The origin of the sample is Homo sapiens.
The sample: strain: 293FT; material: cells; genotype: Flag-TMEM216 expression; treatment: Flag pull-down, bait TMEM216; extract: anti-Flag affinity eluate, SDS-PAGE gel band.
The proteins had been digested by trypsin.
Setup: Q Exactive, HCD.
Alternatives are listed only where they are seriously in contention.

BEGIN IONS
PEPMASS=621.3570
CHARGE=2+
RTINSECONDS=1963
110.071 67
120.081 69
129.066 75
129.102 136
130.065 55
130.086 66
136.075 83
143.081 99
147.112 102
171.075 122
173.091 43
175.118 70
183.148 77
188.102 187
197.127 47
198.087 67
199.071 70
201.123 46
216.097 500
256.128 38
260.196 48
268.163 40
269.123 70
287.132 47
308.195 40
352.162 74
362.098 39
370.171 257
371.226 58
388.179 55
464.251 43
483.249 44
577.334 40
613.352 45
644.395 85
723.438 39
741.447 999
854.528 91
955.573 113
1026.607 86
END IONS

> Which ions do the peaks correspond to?
- y1 +K, 147.112
- y2 +L, 260.196
- y6, 644.395
- y7 +P, 741.447
- y7^2+, 371.226
- y8 +I, 854.528
- y9 +T, 955.573
- y10 +A, 1026.607
- b2 +NT, 216.097
- b3 +A, 287.132
- b4 +T, 388.179
- y1-H2O, 129.102
- y1-NH3, 130.086
- y7-H2O, 723.438
- b2-H2O, 198.087
- b2-NH3, 199.071
- b3-H2O, 269.123
- b4-H2O, 370.171
- b5-H2O, 483.249
- a2, 188.102
- TA internal, 173.091
- IS internal, 201.123
- IPP internal, 308.195

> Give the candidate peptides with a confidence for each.
NTATIPPISSLK 0.99

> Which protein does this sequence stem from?
Protein MMS22-like (MMS22L, Q6ZRQ5), residues 1055 to 1066.